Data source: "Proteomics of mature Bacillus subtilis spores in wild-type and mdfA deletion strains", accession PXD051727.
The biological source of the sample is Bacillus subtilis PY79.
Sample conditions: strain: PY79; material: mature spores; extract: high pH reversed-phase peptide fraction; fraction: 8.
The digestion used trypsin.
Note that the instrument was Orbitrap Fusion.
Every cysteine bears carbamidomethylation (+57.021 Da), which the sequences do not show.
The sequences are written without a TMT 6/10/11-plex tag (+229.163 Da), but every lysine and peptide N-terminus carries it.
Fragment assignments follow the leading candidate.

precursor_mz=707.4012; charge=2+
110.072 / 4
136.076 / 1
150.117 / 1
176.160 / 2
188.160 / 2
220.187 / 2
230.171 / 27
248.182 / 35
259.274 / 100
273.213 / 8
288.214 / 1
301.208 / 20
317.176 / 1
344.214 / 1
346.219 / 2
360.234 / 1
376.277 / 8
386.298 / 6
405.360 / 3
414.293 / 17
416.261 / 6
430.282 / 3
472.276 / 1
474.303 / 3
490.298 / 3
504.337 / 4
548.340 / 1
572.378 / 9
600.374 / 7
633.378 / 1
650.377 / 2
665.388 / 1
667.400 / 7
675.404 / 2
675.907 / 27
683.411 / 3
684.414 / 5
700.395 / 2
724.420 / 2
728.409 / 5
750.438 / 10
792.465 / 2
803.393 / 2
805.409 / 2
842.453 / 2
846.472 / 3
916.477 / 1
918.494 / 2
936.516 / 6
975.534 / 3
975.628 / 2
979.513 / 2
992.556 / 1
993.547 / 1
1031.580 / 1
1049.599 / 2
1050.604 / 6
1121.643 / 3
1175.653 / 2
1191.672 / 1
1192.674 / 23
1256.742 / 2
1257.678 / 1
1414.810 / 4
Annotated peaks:
m/z 376.277: y1 +K
m/z 504.337: y2 +Q
m/z 667.400: y3 +Y
m/z 301.208: b1 +A
m/z 414.293: b2 +L
m/z 600.374: b3 +W
m/z 650.377: y3-NH3
m/z 750.438: y4-CH4SO
m/z 936.516: y5-CH4SO
m/z 1049.599: y6-CH4SO
m/z 683.411: b4-CH4SO
m/z 846.472: b5-CH4SO
m/z 273.213: a1
m/z 386.298: a2
m/z 572.378: a3
m/z 675.404: p-CH4SO^2
m/z 136.076: imm(Y)
m/z 230.171: tag ion
Proposed peptide: ALWM[Oxidation]YQK, 98%
Chemical formula: C61[13C]8H106N12[15N]2O15S
Theoretical neutral mass: 1412.7892 Da
Protein match: Acetoin:2,6-dichlorophenolindophenol oxidoreductase subunit alpha (acoA, O31404)
Species: Bacillus subtilis
Observed mass: 1412.788 Da
Order not fixed by the main ion series: none